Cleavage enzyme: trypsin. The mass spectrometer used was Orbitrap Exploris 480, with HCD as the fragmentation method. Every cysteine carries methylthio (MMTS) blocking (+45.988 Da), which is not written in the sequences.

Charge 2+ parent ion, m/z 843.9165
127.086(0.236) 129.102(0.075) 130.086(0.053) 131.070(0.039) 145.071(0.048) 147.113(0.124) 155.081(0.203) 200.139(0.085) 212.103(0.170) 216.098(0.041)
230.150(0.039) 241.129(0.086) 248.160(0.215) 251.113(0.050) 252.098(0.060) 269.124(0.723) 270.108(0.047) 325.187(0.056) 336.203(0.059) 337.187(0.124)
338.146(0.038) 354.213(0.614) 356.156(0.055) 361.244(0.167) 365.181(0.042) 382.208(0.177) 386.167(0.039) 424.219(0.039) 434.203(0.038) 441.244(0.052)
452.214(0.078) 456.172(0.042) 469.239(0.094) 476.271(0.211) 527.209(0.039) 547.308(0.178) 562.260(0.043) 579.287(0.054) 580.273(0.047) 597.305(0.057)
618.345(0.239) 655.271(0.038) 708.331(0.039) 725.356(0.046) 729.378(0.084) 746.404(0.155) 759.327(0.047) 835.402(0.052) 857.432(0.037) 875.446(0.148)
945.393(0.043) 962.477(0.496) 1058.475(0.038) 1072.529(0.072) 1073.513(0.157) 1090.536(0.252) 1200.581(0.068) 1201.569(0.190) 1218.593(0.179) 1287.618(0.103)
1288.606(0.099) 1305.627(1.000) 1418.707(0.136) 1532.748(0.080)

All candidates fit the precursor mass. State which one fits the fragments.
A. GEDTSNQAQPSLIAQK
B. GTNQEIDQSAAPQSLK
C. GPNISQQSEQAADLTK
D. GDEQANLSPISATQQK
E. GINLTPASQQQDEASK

Which one? C, GPNISQQSEQAADLTK.

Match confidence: 99%
What each peak is:
- 127.086: a2
- 129.102: y1-H2O
- 130.086: y1-NH3
- 147.113: y1
- 155.081: b2
- 212.103: internal-PN
- 216.098: internal-SQ
- 230.150: y2-H2O
- 241.129: a3
- 248.160: y2
- 251.113: b3-H2O
- 252.098: b3-NH3
- 269.124: b3
- 325.187: internal-PNI
- 354.213: a4
- 361.244: y3
- 365.181: b4-NH3
- 382.208: b4
- 386.167: internal-QAAD
- 441.244: a5
- 452.214: b5-NH3
- 469.239: b5
- 476.271: y4
- 547.308: y5
- 579.287: b6-H2O
- 580.273: b6-NH3
- 618.345: y6
- 708.331: b7-NH3
- 725.356: b7
- 729.378: y7-NH3
- 746.404: y7
- 835.402: precursor-NH3++
- 857.432: y8-H2O
- 875.446: y8
- 962.477: y9
- 1072.529: y10-H2O
- 1073.513: y10-NH3
- 1090.536: y10
- 1200.581: y11-H2O
- 1201.569: y11-NH3
- 1218.593: y11
- 1287.618: y12-H2O
- 1288.606: y12-NH3
- 1305.627: y12
- 1418.707: y13
- 1532.748: y14